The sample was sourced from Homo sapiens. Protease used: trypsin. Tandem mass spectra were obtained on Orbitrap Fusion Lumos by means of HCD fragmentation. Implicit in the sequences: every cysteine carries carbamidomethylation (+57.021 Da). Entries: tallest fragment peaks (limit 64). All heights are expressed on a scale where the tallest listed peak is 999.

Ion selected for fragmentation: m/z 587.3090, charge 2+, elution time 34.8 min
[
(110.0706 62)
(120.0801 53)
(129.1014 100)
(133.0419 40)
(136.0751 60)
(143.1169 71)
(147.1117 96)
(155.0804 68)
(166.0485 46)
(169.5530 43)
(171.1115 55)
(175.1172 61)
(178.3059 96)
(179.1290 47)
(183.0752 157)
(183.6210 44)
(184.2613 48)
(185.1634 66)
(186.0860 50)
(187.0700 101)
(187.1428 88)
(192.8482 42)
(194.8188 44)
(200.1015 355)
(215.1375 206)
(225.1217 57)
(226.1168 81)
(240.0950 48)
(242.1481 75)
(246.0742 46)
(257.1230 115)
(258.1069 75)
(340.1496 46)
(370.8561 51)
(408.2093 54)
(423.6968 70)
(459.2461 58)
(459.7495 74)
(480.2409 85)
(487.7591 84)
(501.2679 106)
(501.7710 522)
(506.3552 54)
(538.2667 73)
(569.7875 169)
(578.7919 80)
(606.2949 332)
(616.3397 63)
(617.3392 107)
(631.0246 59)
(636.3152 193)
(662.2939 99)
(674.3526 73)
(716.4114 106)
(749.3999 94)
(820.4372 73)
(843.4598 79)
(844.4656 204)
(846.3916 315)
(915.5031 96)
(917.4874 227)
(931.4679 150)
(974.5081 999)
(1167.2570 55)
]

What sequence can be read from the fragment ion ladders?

Converting the precursor at m/z 587.3090 (2+) to neutral mass gives 1172.603 Da.

The y series is read from the C-terminus and starts from water plus a proton (19.018):
y1 147.1117: +128.0939 = K
y(n) 408.2093: +261.0976 = a gap that could be C(+57.02) + T, or F + N, or M(+15.99) + N
y(n) 636.3152: +228.1059 = a gap that could be D + L/I, or E + V, or M + P
y(n) 749.3999: +113.0847 = L/I
y(n) 820.4372: +71.0373 = A
y(n) 917.4874: +97.0502 = P
y(n) 974.5081: +57.0207 = G
Beyond the last y ion, up to the whole peptide (MH+): 199.10 = a gap that could be A + Q

From the N-terminus, the b series, with one proton (1.007) as its origin:
b2 200.1015: +199.0942 = a gap that could be A + Q
b3 257.1230: +57.0215 = G

These steps get as far as {199.0942}GPAL{228.1059}{261.0976}K, leaving the gaps open. L is written for L/I.

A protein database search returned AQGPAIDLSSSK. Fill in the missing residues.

AQ weighs 199.096, for the gap of 199.0942.
DL weighs 228.111, for the gap of 228.1059.
SSS weighs 261.096, for the gap of 261.0976.
Calculated mass 1172.604 Da; observed 1172.603 Da.

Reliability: almost certain
Assigned peaks: 147.1117 [y1 +K], 408.2093 [y4 +SSS], 636.3152 [y6 +DL], 749.3999 [y7 +I], 820.4372 [y8 +A], 917.4874 [y9 +P], 459.2461 [y9^2], 974.5081 [y10 +G], 487.7591 [y10^2], 200.1015 [b2 +AQ], 257.1230 [b3 +G], 129.1014 [y1-H2O], 183.0752 [b2-NH3], 240.0950 [b3-NH3], 578.7919 [p-NH3^2], 226.1168 [int(GPA)]